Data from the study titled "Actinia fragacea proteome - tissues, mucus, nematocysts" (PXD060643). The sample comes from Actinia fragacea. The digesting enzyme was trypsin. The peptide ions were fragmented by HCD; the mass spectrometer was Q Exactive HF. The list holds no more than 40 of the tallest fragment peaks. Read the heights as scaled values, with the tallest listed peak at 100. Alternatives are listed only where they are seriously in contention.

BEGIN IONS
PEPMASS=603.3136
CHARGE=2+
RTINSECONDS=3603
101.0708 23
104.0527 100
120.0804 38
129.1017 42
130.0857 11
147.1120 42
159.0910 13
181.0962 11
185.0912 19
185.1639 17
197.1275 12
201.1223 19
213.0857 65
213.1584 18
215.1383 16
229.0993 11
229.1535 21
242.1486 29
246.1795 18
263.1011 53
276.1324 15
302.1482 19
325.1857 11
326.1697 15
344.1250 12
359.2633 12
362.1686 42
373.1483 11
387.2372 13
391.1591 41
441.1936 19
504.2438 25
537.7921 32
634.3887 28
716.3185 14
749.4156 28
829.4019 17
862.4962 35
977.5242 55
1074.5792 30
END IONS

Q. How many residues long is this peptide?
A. Its length is 10 residues.

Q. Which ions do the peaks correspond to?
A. 147.11 is y1, 246.18 is y2, 359.26 is y3, 634.39 is y5, 749.42 is y6, 862.50 is y7, 977.52 is y8, 1074.58 is y9, 537.79 is y9++, 229.10 is b2, 344.13 is b3, 129.10 is y1-H2O, 130.09 is y1-NH3, 229.15 is y2-NH3, 185.09 is int(PD-CO), 185.16 is int(LV-CO), 213.09 is int(PD), 213.16 is int(LV), 242.15 is int(QL), 263.10 is int(DF), 276.13 is int(FQ), 326.17 is int(PDI), 391.16 is int(DFQ), 441.19 is int(PDID), 504.24 is int(IDFQ), 716.32 is int(PDIDFQ), 101.07 is immonium Q, 104.05 is immonium M, 120.08 is immonium F

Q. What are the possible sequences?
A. MPDIDFQLVK (firm, 99%)